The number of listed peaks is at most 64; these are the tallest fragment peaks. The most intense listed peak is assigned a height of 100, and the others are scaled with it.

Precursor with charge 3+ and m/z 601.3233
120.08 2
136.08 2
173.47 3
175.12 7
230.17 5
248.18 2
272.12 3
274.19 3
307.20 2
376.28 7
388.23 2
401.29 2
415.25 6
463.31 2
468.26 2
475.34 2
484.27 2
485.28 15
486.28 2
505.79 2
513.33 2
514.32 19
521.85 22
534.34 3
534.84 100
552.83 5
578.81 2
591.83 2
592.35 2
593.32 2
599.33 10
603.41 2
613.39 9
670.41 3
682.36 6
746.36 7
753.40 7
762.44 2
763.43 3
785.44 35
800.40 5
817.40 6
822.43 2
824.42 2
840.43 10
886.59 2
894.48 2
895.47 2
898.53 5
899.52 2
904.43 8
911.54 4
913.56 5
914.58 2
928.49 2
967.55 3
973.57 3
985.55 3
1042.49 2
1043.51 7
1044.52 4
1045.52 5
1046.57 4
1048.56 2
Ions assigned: 175.12 -> y1 +R, 274.19 -> y2 +V, 388.23 -> y4 +GG, 485.28 -> y5 +P, 599.33 -> y6 +N, 746.36 -> y7 +M[Oxidation], 817.40 -> y8 +A, 904.43 -> y9 +S, 415.25 -> b2 +[TMT6plex]-NA, 514.32 -> b3 +V, 613.39 -> b4 +V, 670.41 -> b5 +G, 785.44 -> b6 +D, 898.53 -> b7 +L, 985.55 -> b8 +S, 468.26 -> y5-NH3, 682.36 -> y7-CH4SO, 753.40 -> y8-CH4SO, 840.43 -> y9-CH4SO, 967.55 -> b8-H2O, 272.12 -> int. VGD, 230.17 -> cleaved tag
Call: [TMT6plex]-NAVVGDLSAM[Oxidation]NPGGVR
Estimated confidence: high
Lower-ranked matches: none in contention
Modifications: a TMT 6/10/11-plex tag on the N-terminus and oxidation on M10 | Calculated monoisotopic mass: 1800.9355 Da | Precursor mass error: +7.0 ppm | Bond coverage: 13 of 15 | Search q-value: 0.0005 | Protein's organism: Chlamydomonas reinhardtii | Precursor neutral mass: 1800.948 Da | Order not shown by the fragments: N1-A2

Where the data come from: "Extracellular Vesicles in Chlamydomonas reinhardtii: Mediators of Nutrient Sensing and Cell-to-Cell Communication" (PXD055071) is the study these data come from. Derived from Chlamydomonas reinhardtii. Sample conditions: material: extracellular vesicles from culture medium. Protease: trypsin. Spectra were recorded on Orbitrap Fusion using HCD fragmentation.